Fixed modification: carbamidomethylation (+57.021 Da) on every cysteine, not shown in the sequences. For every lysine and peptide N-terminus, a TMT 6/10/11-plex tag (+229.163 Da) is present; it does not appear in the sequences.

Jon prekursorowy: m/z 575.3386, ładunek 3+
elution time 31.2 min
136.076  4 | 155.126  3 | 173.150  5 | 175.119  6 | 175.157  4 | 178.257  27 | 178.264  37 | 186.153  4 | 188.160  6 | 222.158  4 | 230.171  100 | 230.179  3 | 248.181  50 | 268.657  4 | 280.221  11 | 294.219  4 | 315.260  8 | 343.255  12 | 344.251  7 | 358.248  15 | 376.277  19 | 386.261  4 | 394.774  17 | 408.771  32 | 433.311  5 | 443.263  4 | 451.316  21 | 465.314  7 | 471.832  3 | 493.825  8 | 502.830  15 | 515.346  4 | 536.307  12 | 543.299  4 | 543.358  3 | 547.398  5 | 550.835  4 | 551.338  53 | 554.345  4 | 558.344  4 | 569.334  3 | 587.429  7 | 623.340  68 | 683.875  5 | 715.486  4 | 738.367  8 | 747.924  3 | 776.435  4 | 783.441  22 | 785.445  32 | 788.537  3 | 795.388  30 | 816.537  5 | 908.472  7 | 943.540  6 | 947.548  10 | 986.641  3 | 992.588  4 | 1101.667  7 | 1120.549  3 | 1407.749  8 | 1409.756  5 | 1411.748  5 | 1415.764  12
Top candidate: KQTIGN[Deamidated]SCK - near certain
Modified residues: deamidation on N6
Molecular formula: C65[13C]12H133N16[15N]3O22S
Calculated mass: 1722.9907 Da
Precursor mass error: +1.9 ppm
Matched intensity: 50%
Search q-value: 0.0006
Order not shown by the fragments: none
Labelled peaks:
136.076  4 (unknown) | 155.126  3 (unknown) | 173.150  5 (unknown) | 175.119  6 (unknown) | 175.157  4 (unknown) | 178.257  27 (unknown) | 178.264  37 (unknown) | 186.153  4 (unknown) | 188.160  6 (unknown) | 222.158  4 (unknown) | 230.171  100 (whole tag) | 230.179  3 (unknown) | 248.181  50 (unknown) | 268.657  4 (y2²⁺) | 280.221  11 (unknown) | 294.219  4 (b1²⁺) | 315.260  8 (unknown) | 343.255  12 (unknown) | 344.251  7 (unknown) | 358.248  15 (b2²⁺) | 376.277  19 (y1) | 386.261  4 (unknown) | 394.774  17 (unknown) | 408.771  32 (b3²⁺) | 433.311  5 (unknown) | 443.263  4 (unknown) | 451.316  21 (unknown) | 465.314  7 (b4²⁺) | 471.832  3 (unknown) | 493.825  8 (b5²⁺) | 502.830  15 (unknown) | 515.346  4 (unknown) | 536.307  12 (y2) | 543.299  4 (unknown) | 543.358  3 (unknown) | 547.398  5 (unknown) | 550.835  4 (unknown) | 551.338  53 (b6²⁺) | 554.345  4 (unknown) | 558.344  4 (unknown) | 569.334  3 (p-H2O³⁺) | 587.429  7 (b1) | 623.340  68 (y3) | 683.875  5 (unknown) | 715.486  4 (b2) | 738.367  8 (y4) | 747.924  3 (unknown) | 776.435  4 (unknown) | 783.441  22 (unknown) | 785.445  32 (unknown) | 788.537  3 (a3) | 795.388  30 (y5) | 816.537  5 (b3) | 908.472  7 (y6) | 943.540  6 (unknown) | 947.548  10 (unknown) | 986.641  3 (b5) | 992.588  4 (unknown) | 1101.667  7 (b6) | 1120.549  3 (y8-NH3) | 1407.749  8 (unknown) | 1409.756  5 (unknown) | 1411.748  5 (unknown) | 1415.764  12 (unknown)

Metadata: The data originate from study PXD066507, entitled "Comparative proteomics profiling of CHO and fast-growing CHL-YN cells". Sample origin: Cricetulus griseus. Sample details: tmt channels: CHO-K1-IgG cells, CHL-YN-IgG cells, lung tissue (triplicates); fraction: 24. The proteins underwent trypsin digestion. The instrument was Orbitrap Fusion Lumos, and the fragmentation method was HCD.